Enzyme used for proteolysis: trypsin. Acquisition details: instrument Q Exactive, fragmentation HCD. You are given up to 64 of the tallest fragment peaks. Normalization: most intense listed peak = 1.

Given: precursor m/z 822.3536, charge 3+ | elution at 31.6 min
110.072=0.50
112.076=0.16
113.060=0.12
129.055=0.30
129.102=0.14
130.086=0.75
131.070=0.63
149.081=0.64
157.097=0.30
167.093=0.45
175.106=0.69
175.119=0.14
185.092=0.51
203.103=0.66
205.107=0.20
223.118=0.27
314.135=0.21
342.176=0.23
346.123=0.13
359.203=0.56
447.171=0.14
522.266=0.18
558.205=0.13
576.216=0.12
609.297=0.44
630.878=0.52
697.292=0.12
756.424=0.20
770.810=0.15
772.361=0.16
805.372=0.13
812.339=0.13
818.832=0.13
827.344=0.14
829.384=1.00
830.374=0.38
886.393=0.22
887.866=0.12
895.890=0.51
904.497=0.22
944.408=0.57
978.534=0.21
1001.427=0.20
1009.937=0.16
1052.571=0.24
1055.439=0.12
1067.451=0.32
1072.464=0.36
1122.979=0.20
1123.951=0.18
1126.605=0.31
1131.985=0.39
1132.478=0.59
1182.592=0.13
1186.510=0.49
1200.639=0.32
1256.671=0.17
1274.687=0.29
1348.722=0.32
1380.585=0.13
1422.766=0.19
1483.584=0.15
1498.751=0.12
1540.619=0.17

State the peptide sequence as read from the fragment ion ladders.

Precursor record: m/z 822.3536 | charge 3+ | neutral mass 2464.039 Da.

y series, C-terminal end first, starting from the mass of water plus a proton (19.018):
y1 175.119: +156.101 = R
y3 359.203: +184.084 = perhaps P + S (order unknown)
y4 522.266: +163.063 = Y
y5 609.297: +87.031 = S
y6 772.361: +163.064 = Y
y7 829.384: +57.023 = G
y8 944.408: +115.024 = D
y9 1072.464: +128.056 = Q
y10 1186.510: +114.046 = N
y11 1380.585: +194.075 = H(+57.02)
y12 1540.619: +160.034 = C(+57.02)
Taking the last y ion from MH+ leaves 924.43 = an unresolved gap

Reading the b ions from the N-terminus, with a proton (1.007) as the start:
b2 203.103: +202.096 = perhaps A + M, or T + T (order unknown)
b4 447.171: +244.068 = perhaps D + E (order unknown)
b5 576.216: +129.045 = E
b7 812.339: +236.123 = perhaps H + V (order unknown)

Given the precursor mass, the b ion at 812.339 and the y ion at 1540.619 break bonds that are 113.10 apart: L/I

From these steps alone: (202.096 Da)(244.068 Da)E(236.123 Da)LC[+57.0215]H[+57.0215]NQDGYSY(184.084 Da)R. L = Leu or Ile.

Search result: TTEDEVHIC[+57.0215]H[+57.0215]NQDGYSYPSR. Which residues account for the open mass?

Gap 202.096 -> TT (202.095)
Gap 244.068 -> ED (244.070)
Gap 236.123 -> VH (236.127)
Gap 184.084 -> PS (184.085)
The peptide's calculated mass is 2464.035 Da.

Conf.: 0.90
What each peak is:
110.072 imm(H)
175.106 a2
175.119 y1
185.092 b2-H2O
203.103 b2
314.135 b3-H2O
342.176 y3-NH3
346.123 internal TED
359.203 y3
447.171 b4
522.266 y4
558.205 b5-H2O
576.216 b5
609.297 y5
697.292 b11(2+)
770.810 y12(2+)
772.361 y6
812.339 b7
818.832 b13(2+)
827.344 y13(2+)
829.384 y7
895.890 y14(2+)
944.408 y8
1001.427 y16-NH3(2+)
1009.937 y16(2+)
1055.439 y9-NH3
1067.451 y17(2+)
1072.464 y9
1122.979 y18-H2O(2+)
1131.985 y18(2+)
1132.478 y18(2+) M+1
1186.510 y10
1380.585 y11
1540.619 y12